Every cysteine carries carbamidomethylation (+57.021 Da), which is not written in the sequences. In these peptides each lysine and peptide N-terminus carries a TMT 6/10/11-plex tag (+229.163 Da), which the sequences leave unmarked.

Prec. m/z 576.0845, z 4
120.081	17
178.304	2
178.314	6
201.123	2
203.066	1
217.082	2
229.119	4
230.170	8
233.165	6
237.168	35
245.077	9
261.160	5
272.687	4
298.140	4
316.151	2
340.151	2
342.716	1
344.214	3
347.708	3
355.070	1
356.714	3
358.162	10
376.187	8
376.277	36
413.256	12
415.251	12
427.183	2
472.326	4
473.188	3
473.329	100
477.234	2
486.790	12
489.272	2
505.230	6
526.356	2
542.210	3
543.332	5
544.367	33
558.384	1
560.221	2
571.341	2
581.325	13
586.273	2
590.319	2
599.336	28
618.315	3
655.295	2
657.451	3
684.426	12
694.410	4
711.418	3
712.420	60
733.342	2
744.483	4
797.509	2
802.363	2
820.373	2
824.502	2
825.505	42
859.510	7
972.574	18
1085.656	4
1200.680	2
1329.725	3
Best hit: NAPSIIFIDEIDSIAPK 99%
Modified residues: only the fixed ones | Calculated monoisotopic mass: 2300.3033 Da | Mass error: +2.4 ppm | Share of listed intensity explained: 87% | Bond coverage: 15 of 16 | Precursor neutral mass: 2300.309 Da | Order not fixed by the main ion series: P3-S4
Matched peaks: 473.329 is y2, 712.420 is b5, 825.505 is b6, 376.277 is y1, 237.168 is y2++, 544.367 is y3, 599.336 is b4, 972.574 is b7, 120.081 is Imm-F, 581.325 is b4-H2O, 415.251 is b2, 684.426 is a5, 358.162 is internal IDE, 245.077 is internal DE, 376.187 is internal FID, 230.170 is cleaved tag, 859.510 is y6, 233.165 is internal IF-CO, 505.230 is internal FIDE, 261.160 is internal IF, 1085.656 is b8, 694.410 is b5-H2O, 272.687 is y3++, 744.483 is y5, 229.119 is internal ID, 298.140 is internal IDS-H2O, 1329.725 is b10, 473.188 is internal DEID, 657.451 is y4, 344.214 is b1, 1200.680 is b9, 316.151 is internal IDS, 340.151 is internal IDE-H2O, 526.356 is y3-H2O, 571.341 is a4, 201.123 is internal SI, 797.509 is a6, 489.272 is internal IFID, 217.082 is internal DE-CO, 203.066 is internal DS

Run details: The sample was taken from Arabidopsis thaliana. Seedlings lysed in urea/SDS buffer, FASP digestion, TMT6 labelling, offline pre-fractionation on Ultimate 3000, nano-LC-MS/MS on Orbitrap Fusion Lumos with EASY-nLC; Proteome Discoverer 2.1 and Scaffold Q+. Recorded for this sample: strain: Col-4; material: seedlings; genotype: wild type; medium: half-strength Murashige and Skoog, 1% sucrose, agar; fraction: 5. Proteins were subjected to digestion with trypsin. How were the spectra acquired? On Orbitrap Fusion Lumos, using HCD.